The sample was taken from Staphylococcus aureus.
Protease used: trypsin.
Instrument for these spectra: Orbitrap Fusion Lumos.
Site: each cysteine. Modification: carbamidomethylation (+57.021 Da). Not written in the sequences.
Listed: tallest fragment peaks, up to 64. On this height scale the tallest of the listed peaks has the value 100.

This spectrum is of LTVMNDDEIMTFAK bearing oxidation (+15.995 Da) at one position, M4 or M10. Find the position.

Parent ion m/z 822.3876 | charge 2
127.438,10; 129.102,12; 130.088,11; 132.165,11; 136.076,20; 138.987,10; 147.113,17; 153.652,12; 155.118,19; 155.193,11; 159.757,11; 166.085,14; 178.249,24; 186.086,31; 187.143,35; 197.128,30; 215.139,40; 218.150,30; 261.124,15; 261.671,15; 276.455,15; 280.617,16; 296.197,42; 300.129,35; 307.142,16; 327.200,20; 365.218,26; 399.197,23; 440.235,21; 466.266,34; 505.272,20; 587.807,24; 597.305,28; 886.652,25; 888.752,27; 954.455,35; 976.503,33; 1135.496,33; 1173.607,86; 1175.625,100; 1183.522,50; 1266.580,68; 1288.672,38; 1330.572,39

Ion evidence (y5 at 597.305, y8 at 954.455 and y10 at 1183.522) fits M4, not M10. The modification is assigned to M4: LTVM[Oxidation]NDDEIMTFAK.

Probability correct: 99%
What each peak is: 129.102 -> y1-H2O | 130.088 -> y1-NH3 | 147.113 -> y1 | 187.143 -> a2 | 197.128 -> b2-H2O | 215.139 -> b2 | 218.150 -> y2 | 296.197 -> b3-H2O | 365.218 -> y3 | 466.266 -> y4 | 597.305 -> y5 | 954.455 -> y8 | 1183.522 -> y10 | 1330.572 -> y11